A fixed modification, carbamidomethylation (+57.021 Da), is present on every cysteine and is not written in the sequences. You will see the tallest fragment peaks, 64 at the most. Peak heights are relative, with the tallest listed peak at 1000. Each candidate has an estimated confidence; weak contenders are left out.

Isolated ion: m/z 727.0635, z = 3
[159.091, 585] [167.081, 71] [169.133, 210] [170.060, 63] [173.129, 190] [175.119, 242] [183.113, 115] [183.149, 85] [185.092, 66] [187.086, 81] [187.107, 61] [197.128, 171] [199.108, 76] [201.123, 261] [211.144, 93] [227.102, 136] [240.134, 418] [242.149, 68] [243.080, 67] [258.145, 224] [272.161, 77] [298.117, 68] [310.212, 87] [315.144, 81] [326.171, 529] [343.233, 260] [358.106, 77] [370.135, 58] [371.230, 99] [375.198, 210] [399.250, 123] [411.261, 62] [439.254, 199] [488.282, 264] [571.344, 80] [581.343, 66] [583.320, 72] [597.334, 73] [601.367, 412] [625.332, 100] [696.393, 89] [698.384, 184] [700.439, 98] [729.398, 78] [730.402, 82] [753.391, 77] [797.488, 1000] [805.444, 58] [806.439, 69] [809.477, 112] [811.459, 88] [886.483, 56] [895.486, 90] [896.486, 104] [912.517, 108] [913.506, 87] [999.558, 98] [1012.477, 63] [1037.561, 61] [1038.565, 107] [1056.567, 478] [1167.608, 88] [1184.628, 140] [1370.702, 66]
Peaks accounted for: 159.091 -> W immonium | 169.133 -> int PV-CO | 173.129 -> a2 | 175.119 -> y1 | 183.113 -> b2-H2O | 183.149 -> int LP-CO | 197.128 -> int PV | 201.123 -> b2 | 211.144 -> int LP | 240.134 -> b3-H2O | 258.145 -> b3 | 272.161 -> int TGL | 310.212 -> int PVL | 315.144 -> int WQ | 326.171 -> int PLD | 343.233 -> a4 | 371.230 -> b4 | 375.198 -> y3 | 399.250 -> y7(2+) | 439.254 -> int LPLD | 488.282 -> y4 | 601.367 -> y5 | 625.332 -> int PLDLW | 696.393 -> b7 | 700.439 -> y6 | 753.391 -> int PLDLWQ | 797.488 -> y7 | 809.477 -> b8 | 895.486 -> y8-NH3 | 912.517 -> y8 | 1038.565 -> y10-H2O | 1056.567 -> y10 | 1167.608 -> y11-NH3 | 1184.628 -> y11 | 1370.702 -> y12
Peptide: VTGLPLDLWQGSDPVLLAER
Certainty: firm
Elemental formula: C99H159N25O30
Monoisotopic mass: 2178.1685 Da
Matched intensity: 77%
Protein match: Antifreeze glycopeptide polyprotein (SPO1633, Q5LSY1)
Taxon: Ruegeria pomeroyi
Observed mass: 2178.169 Da
Order not shown by the fragments: V1-T2, P5-D7, G11-S12, A18-E19
Likely also present: LREGLEIPEWFSFPEVVK [z=3] - 571.344 -> y5 | 698.384 -> b6 | 805.444 -> y7 | 1037.561 -> b9

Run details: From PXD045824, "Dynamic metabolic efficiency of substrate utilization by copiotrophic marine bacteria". Species listed for the study: Alteromonas macleodii and Ruegeria pomeroyi DSS-3. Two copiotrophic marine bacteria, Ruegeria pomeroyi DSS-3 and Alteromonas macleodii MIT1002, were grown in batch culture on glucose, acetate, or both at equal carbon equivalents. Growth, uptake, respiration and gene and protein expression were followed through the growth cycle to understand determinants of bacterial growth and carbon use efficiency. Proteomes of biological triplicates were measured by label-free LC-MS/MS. Sample details: strain: DSS-3; material: cells; medium: acetate. Protease for the digest: trypsin. The mass spectrometer used for acquisition was Orbitrap Fusion.